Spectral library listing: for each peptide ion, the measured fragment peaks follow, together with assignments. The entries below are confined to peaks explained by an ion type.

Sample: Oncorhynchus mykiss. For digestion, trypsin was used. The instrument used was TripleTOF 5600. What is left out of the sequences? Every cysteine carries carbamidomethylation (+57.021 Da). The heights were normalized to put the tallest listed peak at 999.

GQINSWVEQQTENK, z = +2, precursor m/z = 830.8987
mass_to_charge=261.159 | height=250 | ann=y_2
mass_to_charge=274.118 | height=216 | ann=internal-SW
mass_to_charge=388.159 | height=290 | ann=internal-NSW
mass_to_charge=396.190 | height=109 | ann=b_4-NH3
mass_to_charge=483.215 | height=109 | ann=b_5-NH3
mass_to_charge=491.241 | height=293 | ann=y_4
mass_to_charge=686.333 | height=215 | ann=b_6
mass_to_charge=730.331 | height=156 | ann=y_6-NH3
mass_to_charge=747.368 | height=340 | ann=y_6
mass_to_charge=858.399 | height=218 | ann=y_7-H2O
mass_to_charge=876.409 | height=999 | ann=y_7
mass_to_charge=975.469 | height=812 | ann=y_8
mass_to_charge=1161.565 | height=476 | ann=y_9
mass_to_charge=1248.589 | height=433 | ann=y_10
mass_to_charge=1362.632 | height=908 | ann=y_11
mass_to_charge=1382.608 | height=72 | ann=b_12-H2O
mass_to_charge=1458.661 | height=107 | ann=y_12-NH3
mass_to_charge=1475.692 | height=359 | ann=y_12
Certainty: 99%

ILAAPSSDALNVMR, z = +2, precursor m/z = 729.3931
mass_to_charge=227.175 | height=255 | ann=b_2
mass_to_charge=298.211 | height=289 | ann=b_3
mass_to_charge=369.242 | height=77 | ann=b_4
mass_to_charge=458.190 | height=31 | ann=internal-PSSDA
mass_to_charge=519.272 | height=42 | ann=y_4
mass_to_charge=545.275 | height=105 | ann=y_10++
mass_to_charge=580.791 | height=52 | ann=y_11++
mass_to_charge=703.393 | height=181 | ann=y_6
mass_to_charge=818.418 | height=42 | ann=y_7
mass_to_charge=905.446 | height=73 | ann=y_8
mass_to_charge=992.490 | height=157 | ann=y_9
mass_to_charge=1071.513 | height=41 | ann=y_10-H2O
mass_to_charge=1089.537 | height=999 | ann=y_10
mass_to_charge=1160.566 | height=95 | ann=y_11
mass_to_charge=1231.598 | height=308 | ann=y_12
mass_to_charge=1344.711 | height=21 | ann=y_13
Certainty: 99%

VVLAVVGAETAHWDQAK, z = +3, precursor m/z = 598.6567
mass_to_charge=270.182 | height=275 | ann=internal-AVV
mass_to_charge=312.228 | height=331 | ann=b_3
mass_to_charge=346.208 | height=175 | ann=y_3
mass_to_charge=383.263 | height=232 | ann=b_4
mass_to_charge=607.286 | height=817 | ann=y_11++
mass_to_charge=647.321 | height=464 | ann=y_5
mass_to_charge=648.296 | height=175 | ann=y_12-NH3++
mass_to_charge=656.823 | height=889 | ann=y_12++
mass_to_charge=706.349 | height=389 | ann=y_13++
mass_to_charge=741.865 | height=548 | ann=y_14++
mass_to_charge=784.375 | height=427 | ann=y_6
mass_to_charge=798.412 | height=999 | ann=y_15++
mass_to_charge=855.404 | height=495 | ann=y_7
mass_to_charge=956.452 | height=390 | ann=y_8
mass_to_charge=1067.474 | height=177 | ann=y_9-H2O
mass_to_charge=1085.502 | height=462 | ann=y_9
mass_to_charge=1156.546 | height=392 | ann=y_10
mass_to_charge=1195.539 | height=282 | ann=y_11-H2O
mass_to_charge=1213.557 | height=856 | ann=y_11
mass_to_charge=1312.634 | height=534 | ann=y_12
Certainty: 99%

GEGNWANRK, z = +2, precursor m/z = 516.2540
mass_to_charge=244.095 | height=66 | ann=b_3
mass_to_charge=386.198 | height=125 | ann=y_6-NH3++
mass_to_charge=414.712 | height=131 | ann=y_7-NH3++
mass_to_charge=417.257 | height=263 | ann=y_3
mass_to_charge=488.295 | height=999 | ann=y_4
mass_to_charge=507.250 | height=88 | ann=precursor-H2O++
mass_to_charge=544.211 | height=66 | ann=b_5
mass_to_charge=657.334 | height=111 | ann=y_5-NH3
mass_to_charge=674.378 | height=379 | ann=y_5
mass_to_charge=788.413 | height=109 | ann=y_6
mass_to_charge=828.398 | height=244 | ann=y_7-NH3
mass_to_charge=845.430 | height=432 | ann=y_7
mass_to_charge=885.404 | height=88 | ann=b_8
mass_to_charge=957.462 | height=44 | ann=y_8-NH3
Certainty: 99%